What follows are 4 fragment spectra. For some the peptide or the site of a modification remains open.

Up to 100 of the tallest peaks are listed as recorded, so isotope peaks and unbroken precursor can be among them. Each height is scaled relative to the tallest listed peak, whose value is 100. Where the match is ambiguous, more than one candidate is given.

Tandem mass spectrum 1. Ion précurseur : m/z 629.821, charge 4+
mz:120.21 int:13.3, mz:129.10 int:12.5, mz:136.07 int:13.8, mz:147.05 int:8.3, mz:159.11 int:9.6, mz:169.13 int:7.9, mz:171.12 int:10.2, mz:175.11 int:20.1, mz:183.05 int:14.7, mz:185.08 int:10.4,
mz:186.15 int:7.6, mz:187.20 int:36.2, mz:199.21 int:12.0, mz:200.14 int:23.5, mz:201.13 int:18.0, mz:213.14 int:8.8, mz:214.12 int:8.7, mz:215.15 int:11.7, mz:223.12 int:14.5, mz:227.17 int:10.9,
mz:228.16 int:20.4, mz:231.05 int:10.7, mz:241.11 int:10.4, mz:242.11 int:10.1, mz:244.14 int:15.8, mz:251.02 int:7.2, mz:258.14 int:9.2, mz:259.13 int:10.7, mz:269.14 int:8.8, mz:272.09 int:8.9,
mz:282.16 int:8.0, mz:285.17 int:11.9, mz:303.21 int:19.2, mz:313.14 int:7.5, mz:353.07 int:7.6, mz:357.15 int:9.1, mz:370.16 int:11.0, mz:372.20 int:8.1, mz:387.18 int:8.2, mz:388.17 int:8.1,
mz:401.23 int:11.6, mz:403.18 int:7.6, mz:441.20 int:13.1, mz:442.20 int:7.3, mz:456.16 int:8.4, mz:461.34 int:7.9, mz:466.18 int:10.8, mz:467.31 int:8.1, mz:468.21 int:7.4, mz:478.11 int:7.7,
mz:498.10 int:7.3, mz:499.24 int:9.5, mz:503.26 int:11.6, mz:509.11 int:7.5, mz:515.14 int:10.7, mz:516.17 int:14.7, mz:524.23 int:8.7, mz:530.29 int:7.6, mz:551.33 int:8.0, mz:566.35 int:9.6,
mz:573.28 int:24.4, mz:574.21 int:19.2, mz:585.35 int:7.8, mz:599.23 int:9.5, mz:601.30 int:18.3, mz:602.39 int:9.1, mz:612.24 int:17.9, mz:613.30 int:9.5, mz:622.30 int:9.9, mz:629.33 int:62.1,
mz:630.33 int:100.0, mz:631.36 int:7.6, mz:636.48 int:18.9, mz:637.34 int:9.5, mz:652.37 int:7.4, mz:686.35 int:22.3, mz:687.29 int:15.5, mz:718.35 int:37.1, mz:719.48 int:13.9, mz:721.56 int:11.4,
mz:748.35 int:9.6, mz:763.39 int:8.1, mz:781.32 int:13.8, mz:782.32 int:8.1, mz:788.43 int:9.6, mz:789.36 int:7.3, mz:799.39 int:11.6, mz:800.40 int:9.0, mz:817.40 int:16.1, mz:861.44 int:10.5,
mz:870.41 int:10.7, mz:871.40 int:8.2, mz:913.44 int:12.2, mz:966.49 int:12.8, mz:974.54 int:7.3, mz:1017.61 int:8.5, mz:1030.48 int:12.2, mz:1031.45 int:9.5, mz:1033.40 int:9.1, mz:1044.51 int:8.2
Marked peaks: y1 175.11; y2 303.21; y4^2 259.13; y7 718.35; y8 817.40; y10 1044.51; y11^2 551.33; y13^2 636.48; y15^2 721.56; b3 282.16; b5 466.18; b7 652.37; b8 781.32; y2-H2O 285.17; y4-H2O 499.24; imm. F 120.21; y7 isotope 719.48; b8 isotope 782.32
What it could be:
* GHSLAGEEFM[+15.9949]GLGLGNLVSGGVDKR	almost certain
Formula: C107H174N32O36S
Matched intensity: 19%
Bond coverage: 13 of 24
Taxon: Mus musculus

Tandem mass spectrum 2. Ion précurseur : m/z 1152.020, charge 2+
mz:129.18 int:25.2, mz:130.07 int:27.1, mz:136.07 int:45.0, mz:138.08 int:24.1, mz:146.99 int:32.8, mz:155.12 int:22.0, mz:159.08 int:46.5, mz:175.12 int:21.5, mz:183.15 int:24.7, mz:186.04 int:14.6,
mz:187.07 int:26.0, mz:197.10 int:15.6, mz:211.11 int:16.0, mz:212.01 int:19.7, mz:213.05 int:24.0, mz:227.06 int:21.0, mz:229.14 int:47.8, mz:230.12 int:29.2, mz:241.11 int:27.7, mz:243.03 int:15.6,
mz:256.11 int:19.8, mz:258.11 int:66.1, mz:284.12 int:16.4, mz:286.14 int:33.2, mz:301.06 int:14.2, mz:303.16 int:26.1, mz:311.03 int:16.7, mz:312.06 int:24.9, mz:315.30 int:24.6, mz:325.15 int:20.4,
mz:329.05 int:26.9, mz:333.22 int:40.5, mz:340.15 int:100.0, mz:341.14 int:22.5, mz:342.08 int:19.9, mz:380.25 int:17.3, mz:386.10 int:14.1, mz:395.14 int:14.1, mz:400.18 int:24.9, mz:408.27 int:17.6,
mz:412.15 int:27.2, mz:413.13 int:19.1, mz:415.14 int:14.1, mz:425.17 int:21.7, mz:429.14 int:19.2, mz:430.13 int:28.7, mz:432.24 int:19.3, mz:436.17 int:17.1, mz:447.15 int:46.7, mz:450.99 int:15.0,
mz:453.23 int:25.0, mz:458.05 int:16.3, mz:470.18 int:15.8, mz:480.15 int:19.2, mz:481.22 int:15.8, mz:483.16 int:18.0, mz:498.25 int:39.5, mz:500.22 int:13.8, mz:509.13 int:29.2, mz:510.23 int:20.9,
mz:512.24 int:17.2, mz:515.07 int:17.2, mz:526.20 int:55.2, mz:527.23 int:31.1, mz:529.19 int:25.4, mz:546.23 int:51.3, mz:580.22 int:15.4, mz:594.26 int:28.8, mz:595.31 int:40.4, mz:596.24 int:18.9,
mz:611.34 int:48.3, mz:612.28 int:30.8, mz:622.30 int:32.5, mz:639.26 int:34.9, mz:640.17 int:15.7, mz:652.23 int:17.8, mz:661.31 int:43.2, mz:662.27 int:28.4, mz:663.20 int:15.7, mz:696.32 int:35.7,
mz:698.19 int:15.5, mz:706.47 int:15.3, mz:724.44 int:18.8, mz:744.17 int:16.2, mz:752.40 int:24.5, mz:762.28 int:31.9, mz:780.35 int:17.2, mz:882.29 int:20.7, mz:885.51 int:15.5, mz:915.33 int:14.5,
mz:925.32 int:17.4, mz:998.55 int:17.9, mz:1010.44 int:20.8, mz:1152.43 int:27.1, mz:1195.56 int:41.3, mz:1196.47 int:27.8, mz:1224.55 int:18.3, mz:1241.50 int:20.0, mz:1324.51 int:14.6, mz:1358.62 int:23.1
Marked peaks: y1 146.99; y3 333.22; y4 447.15; y5 546.23; y6 661.31; y7 762.28; y8 925.32; y11 1241.50; b2 211.11; b4 325.15; b5 453.23; b6 639.26; b7 752.40; b8 915.33; y1-NH3 130.07; y2-H2O 258.11; y4-H2O 429.14; y4-NH3 430.13; y5-NH3 529.19; b5-NH3 436.17; b6-NH3 622.30; a2 183.15; a5 425.17; a7 724.44; imm. Y 136.07; imm. W 159.08; b6 isotope 640.17
What it could be:
* LPGGQWIYM[+15.9949]SDNYTDVNGEK	almost certain
Formula: C101H147N25O35S
Matched intensity: 32%
Bond coverage: 14 of 19
Taxon: Mus musculus

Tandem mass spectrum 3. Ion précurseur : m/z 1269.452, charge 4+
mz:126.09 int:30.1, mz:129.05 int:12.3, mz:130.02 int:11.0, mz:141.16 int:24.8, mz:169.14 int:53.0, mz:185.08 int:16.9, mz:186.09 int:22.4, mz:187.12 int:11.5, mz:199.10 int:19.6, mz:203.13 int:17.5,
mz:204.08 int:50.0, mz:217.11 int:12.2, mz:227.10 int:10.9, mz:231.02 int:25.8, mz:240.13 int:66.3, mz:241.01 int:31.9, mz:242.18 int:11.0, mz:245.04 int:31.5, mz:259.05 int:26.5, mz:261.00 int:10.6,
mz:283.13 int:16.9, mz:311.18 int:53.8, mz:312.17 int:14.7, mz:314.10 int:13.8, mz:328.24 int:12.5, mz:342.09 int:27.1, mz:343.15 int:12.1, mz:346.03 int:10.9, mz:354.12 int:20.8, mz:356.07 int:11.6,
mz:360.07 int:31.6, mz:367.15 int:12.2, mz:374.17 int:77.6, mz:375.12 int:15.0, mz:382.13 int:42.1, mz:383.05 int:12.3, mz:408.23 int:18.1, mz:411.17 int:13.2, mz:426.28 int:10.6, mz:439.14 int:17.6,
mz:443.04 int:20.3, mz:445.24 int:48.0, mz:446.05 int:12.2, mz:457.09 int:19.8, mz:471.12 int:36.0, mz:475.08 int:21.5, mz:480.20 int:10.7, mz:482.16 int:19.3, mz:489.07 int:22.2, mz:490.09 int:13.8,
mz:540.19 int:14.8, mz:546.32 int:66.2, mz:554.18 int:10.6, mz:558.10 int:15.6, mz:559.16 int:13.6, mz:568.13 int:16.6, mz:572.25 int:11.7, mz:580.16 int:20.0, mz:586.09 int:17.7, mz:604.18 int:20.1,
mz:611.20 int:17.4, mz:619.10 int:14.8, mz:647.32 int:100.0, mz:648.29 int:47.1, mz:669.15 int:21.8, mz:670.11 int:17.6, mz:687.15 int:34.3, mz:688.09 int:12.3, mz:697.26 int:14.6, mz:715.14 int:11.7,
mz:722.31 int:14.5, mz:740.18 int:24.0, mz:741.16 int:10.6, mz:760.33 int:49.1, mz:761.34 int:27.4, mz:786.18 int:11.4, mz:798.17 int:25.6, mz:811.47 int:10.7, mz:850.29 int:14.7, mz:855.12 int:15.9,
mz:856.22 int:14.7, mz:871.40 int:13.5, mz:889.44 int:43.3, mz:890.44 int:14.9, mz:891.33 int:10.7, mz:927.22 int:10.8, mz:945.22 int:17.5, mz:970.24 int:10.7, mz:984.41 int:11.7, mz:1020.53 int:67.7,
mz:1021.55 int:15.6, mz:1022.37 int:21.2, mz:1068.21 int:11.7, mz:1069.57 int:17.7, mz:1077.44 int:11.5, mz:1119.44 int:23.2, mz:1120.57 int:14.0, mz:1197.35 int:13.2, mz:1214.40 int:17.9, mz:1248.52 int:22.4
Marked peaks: no ion series assigned
What it could be: unidentified

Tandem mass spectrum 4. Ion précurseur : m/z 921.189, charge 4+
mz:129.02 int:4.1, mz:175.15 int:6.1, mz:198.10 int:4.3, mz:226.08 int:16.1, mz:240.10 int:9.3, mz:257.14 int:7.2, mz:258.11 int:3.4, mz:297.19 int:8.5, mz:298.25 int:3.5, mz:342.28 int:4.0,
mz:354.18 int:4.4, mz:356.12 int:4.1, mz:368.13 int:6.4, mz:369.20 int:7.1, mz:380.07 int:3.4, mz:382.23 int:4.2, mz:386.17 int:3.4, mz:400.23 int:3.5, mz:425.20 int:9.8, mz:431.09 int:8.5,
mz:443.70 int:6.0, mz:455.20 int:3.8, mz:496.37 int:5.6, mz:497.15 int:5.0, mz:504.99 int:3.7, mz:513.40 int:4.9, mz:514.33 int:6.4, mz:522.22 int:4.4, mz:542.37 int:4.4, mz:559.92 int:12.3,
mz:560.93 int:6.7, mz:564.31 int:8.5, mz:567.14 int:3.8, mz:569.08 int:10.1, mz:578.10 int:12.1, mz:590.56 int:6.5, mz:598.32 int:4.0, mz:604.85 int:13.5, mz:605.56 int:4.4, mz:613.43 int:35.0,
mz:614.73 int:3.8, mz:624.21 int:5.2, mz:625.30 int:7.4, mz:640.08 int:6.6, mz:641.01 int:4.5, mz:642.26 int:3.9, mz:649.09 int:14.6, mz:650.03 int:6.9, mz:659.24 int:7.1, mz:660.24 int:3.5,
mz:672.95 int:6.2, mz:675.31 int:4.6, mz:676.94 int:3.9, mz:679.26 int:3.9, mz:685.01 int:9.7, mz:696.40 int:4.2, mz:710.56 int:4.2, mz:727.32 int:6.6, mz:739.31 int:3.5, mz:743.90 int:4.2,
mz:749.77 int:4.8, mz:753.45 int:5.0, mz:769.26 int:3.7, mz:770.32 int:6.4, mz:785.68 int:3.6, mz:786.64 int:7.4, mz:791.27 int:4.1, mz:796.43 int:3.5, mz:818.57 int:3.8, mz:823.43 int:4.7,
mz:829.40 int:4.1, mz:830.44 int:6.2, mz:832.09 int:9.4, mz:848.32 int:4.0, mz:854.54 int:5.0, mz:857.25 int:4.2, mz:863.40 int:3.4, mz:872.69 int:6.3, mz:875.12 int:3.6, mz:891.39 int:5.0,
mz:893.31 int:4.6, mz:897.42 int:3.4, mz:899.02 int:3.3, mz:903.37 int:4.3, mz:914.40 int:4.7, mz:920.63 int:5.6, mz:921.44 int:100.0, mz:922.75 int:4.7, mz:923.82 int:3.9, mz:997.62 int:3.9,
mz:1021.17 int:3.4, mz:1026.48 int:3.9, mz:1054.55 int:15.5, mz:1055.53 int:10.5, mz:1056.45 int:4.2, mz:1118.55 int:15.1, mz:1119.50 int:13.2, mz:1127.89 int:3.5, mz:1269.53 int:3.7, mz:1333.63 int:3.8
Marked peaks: no ion series assigned
What it could be: no confident match

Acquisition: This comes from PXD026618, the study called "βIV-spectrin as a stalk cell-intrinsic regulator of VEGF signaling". Species sampled: Mus musculus. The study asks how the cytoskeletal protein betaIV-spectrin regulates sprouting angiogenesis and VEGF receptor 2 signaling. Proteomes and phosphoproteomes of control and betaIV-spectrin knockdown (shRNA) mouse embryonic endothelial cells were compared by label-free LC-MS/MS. Data acquired on Orbitrap Fusion Lumos. Low-resolution MS/MS; allow 0.5 m/z on fragment masses.